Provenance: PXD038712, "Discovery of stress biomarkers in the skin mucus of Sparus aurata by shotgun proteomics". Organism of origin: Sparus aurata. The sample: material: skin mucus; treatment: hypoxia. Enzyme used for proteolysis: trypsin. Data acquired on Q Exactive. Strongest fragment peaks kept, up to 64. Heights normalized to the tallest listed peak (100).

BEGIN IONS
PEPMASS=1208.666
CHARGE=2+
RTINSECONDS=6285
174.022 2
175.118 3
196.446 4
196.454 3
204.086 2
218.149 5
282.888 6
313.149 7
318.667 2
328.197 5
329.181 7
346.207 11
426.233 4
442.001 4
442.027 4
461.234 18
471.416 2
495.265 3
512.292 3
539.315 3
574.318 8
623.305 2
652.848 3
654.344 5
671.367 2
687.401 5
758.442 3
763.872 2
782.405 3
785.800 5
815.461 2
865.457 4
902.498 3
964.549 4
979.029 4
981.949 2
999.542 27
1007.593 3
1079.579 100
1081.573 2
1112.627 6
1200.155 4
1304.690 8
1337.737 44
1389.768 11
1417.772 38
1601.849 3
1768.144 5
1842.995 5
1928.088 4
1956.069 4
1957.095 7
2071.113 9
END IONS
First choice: VQQRPLLEDPQLPSGALIDQAK
Probability: 99%
Modified residues: none
Explained intensity: 81%
Bond coverage: 13 of 21
Precursor neutral mass: 2415.317 Da
Peak identities:
ion	m/z
y2	218.149
internal-PSGA	313.149
a3	328.197
y3-17	329.181
y3	346.207
internal-QLPS	426.233
y4	461.234
b4-17	495.265
b4	512.292
internal-PSGALI	539.315
y5	574.318
b11^2+	652.848
y6	687.401
y7	758.442
y15-18^2+	782.405
y8	815.461
b16^2+	865.457
y9	902.498
b8	964.549
y10	999.542
b9	1079.579
y11	1112.627
precursor-17^2+	1200.155
b11	1304.690
y13	1337.737
b12	1417.772
b14	1601.849
b17	1842.995
a18	1928.088
b18	1956.069
b19	2071.113